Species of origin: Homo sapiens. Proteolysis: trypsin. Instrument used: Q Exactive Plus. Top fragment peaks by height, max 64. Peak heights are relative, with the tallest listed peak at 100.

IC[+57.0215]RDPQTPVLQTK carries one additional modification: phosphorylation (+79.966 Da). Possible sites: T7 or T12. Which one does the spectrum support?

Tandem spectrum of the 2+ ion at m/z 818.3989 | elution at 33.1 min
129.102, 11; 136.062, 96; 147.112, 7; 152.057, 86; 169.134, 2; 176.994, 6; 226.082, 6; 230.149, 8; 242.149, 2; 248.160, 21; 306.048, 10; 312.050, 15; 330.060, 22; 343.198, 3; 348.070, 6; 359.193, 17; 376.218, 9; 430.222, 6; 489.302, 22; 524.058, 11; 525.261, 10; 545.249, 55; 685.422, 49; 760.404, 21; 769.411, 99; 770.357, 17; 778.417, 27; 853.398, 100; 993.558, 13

The answer is T7, corresponding to IC[+57.0215]RDPQT[+79.9663]PVLQTK. Checked against y2 at 248.160, y4 at 489.302 and y6 at 685.422: T7 fits, no fit for T12.

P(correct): 0.99
Fragment ions: 853.398 is b7-H3PO4; 769.411 is parent-H3PO4++; 545.249 is b4; 685.422 is y6; 489.302 is y4; 248.160 is y2; 359.193 is y3-NH3; 770.357 is b6; 129.102 is y1-H2O; 525.261 is b9-H3PO4++; 376.218 is y3; 230.149 is y2-H2O; 147.112 is y1; 430.222 is b3; 343.198 is internal LQT; 242.149 is internal LQ